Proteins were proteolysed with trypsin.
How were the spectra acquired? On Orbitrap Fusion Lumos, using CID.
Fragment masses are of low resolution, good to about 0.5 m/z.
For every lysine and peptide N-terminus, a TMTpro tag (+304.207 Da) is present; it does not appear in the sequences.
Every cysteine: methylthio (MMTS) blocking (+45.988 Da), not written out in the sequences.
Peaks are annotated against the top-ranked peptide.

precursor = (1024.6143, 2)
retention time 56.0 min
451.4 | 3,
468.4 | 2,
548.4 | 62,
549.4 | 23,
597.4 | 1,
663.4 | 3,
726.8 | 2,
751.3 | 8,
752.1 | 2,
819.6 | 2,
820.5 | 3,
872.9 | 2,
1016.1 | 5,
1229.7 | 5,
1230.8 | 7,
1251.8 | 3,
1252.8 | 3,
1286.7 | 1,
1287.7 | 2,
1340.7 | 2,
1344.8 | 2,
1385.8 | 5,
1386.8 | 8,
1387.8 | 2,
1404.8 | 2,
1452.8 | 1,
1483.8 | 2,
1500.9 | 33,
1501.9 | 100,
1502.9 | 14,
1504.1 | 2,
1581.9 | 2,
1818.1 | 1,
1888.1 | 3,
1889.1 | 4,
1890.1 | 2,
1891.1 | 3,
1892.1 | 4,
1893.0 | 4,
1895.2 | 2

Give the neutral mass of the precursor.
In daltons, 2047.214, from (m/z − 1.00728) × 2.

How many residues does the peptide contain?
Its length is 10 residues.

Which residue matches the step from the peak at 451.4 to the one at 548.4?
Measured gap 97.0 versus residue mass 97.1: a match to proline (P).

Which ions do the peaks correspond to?
451.4: y1, 548.4: y2, 663.4: y3, 819.6: y5, 1251.8: y6, 468.4: b1, 597.4: b2, 1229.7: b5, 1286.7: b6, 1385.8: b7, 1500.9: b8, 751.3: b8++, 549.4: y2 13C, 1252.8: y6 13C

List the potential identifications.
YESLKGVDPK, 99%